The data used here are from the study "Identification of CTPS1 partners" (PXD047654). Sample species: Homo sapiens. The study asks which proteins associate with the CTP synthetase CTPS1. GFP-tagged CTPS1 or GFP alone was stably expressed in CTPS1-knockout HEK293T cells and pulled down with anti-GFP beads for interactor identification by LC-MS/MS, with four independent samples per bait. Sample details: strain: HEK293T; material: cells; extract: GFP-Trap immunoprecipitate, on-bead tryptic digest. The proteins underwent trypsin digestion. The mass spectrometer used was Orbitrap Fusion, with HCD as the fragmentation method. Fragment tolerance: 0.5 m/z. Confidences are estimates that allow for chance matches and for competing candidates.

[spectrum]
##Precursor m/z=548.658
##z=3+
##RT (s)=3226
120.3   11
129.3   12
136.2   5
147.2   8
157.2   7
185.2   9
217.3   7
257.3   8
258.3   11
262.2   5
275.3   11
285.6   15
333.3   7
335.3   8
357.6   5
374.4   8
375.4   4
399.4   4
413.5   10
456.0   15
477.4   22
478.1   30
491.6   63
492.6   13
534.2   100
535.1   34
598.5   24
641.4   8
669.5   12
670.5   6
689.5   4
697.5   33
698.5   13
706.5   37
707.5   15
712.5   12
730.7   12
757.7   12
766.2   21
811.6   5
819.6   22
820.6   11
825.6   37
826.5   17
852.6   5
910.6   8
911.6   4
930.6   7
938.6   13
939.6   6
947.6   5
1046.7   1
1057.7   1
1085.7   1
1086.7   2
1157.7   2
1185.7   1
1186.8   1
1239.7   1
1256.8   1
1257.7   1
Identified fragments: 147.2: y1 +K; 275.3: y2 +Q; 374.4: y3 +V; 706.5: y6 +FNA; 819.6: y7 +L; 947.6: y8 +Q; 1046.7: y9 +V; 730.7: y13(2+); 766.2: y14(2+) +A; 185.2: b2 +IA; 598.5: b6; 697.5: b7 +V; 825.6: b8 +Q; 413.5: b8(2+); 938.6: b9 +L; 1085.7: b10 +F; 257.3: y2-H2O; 689.5: y6-NH3; 930.6: y8-NH3; 157.2: a2; 258.3: a3; 120.3: imm F; 698.5: b7 iso1; 707.5: y6 iso1; 820.6: y7 iso1; 826.5: b8 iso1; 939.6: b9 iso1
Rank 1: IATRGVVQLFNAVQK, 99%
Monoisotopic mass: 1642.9519 Da; Intensity explained: 46%; Cleavages seen: 10 of 14; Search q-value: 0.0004; Taxon: Homo sapiens; Precursor neutral mass: 1642.952 Da